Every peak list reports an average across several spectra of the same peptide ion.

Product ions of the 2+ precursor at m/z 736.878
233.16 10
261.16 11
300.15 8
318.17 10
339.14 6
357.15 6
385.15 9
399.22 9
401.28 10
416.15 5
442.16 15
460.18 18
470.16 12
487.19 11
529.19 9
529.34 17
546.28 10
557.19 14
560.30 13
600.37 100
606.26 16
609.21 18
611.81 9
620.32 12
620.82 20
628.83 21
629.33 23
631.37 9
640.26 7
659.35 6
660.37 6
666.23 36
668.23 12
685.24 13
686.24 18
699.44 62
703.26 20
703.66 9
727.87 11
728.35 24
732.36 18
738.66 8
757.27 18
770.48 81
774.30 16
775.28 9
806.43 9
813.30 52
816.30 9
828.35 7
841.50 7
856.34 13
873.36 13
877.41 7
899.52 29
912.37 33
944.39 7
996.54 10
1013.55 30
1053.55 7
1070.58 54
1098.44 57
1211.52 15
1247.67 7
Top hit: DTWGNEAVAQLIR
Assignment confidence: firm, 99%
Modifications: none
Explained intensity: 58%
Bonds covered: 9 of 12
Peak assignments:
- y(5), 600.37
- y(7), 770.48
- y(6), 699.44
- y(10), 1070.58
- y(9), 1013.55
- y(8), 899.52
- prec-17^2+, 728.35
- y(11)^2+ M+1, 629.33
- y(11)^2+, 628.83
- b(6), 703.26
- b(7)-17, 757.27
- b(6)-17, 686.24
- b(4), 460.18
- y(4), 529.34
- b(7), 774.30
- b(4)-18, 442.16
- b(5)-17, 557.19
- b(6)-18, 685.24
- b(8), 873.36
- b(8)-17, 856.34
- y(11)-17^2+, 620.32
- int. WGNE, 487.19
- prec-18^2+, 727.87
- y(3), 401.28
- y(9)-17, 996.54
- b(3)-18, 385.15
- int. EAV, 300.15
- b(9), 944.39
- y(10)-17, 1053.55

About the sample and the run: The origin of the sample is Zea mays. The method of fragmentation was CID.